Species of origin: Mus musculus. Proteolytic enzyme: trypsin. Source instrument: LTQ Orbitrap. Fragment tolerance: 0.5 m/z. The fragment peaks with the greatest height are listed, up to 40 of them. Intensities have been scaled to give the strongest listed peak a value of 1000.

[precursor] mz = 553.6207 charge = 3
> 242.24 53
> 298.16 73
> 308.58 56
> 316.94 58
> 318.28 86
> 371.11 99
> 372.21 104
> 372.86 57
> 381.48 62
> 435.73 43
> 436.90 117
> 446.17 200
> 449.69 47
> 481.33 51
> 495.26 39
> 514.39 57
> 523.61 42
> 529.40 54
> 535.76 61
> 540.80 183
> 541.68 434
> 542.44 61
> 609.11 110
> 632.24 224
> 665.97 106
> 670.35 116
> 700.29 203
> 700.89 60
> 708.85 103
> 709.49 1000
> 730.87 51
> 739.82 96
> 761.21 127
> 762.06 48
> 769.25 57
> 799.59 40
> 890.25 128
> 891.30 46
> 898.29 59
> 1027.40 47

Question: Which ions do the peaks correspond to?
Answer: 318.28: y2 +HR[Label:13C(6)], 446.17: y3 +Q, 632.24: y4 +W, 761.21: y5 +E, 890.25: y6 +E, 495.26: y7^2+ +V, 670.35: b5, 769.25: b6 +V, 898.29: b7 +E, 449.69: b7^2+, 1027.40: b8 +E, 514.39: b8^2+, 436.90: y6-18^2+, 730.87: b11-18^2+, 739.82: b11^2+ or y11-18^2+, 762.06: y5 M+1, 891.30: y6 M+1

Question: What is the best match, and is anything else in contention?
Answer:
- R[Label:13C(6)]K[Label:13C(6)]EDEVEEWQHR[Label:13C(6)] (0.99)

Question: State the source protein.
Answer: Ezrin (Ezr, P26040), residues 437 to 448.

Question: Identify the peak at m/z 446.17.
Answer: Peak at m/z 446.17, assigned y3: the last 3 residues (QHR), charge 1+.